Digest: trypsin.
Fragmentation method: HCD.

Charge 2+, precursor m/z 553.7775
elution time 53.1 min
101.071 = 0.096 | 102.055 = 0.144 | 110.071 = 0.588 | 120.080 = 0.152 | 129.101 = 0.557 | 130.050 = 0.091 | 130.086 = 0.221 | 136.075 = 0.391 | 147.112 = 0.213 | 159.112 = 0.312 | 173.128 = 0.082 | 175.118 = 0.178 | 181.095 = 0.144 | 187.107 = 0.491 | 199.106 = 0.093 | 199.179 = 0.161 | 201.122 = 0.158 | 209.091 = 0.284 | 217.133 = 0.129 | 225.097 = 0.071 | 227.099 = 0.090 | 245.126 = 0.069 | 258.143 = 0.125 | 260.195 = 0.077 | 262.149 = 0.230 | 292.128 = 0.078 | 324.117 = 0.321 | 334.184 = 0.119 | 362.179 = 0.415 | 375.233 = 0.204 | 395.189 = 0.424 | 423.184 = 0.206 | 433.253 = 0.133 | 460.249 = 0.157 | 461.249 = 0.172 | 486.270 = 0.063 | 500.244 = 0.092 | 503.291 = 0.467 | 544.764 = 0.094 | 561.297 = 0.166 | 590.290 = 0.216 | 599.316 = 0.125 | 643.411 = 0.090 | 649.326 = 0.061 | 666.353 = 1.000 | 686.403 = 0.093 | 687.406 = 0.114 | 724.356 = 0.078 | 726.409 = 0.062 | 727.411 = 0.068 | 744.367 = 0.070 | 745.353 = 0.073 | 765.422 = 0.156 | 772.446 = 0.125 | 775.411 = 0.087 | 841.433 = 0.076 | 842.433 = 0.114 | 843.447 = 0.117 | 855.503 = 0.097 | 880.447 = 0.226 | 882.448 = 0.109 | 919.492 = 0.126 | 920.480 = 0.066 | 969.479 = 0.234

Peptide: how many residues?
A total of 9 residues.

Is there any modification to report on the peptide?
No, there is none to report.

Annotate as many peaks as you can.
y5 666.353
y4 503.291
imm(Y) 136.075
b3-H2O 324.117
b2-H2O 209.091
y2 262.149
y7 880.447
b4-H2O 423.184
y3 375.233
y1 175.118
y6 765.422
a1 102.055
imm(Q) 101.071
precursor-H2O(2+) 544.764
a2 199.106
b2 227.099
y2-NH3 245.126
y5-NH3 649.326

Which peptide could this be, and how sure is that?
1. EPDVYQISR (prob. 0.99)

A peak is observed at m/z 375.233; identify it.
The ion y3 accounts for m/z 375.233: the last 3 residues (ISR), charge 1+.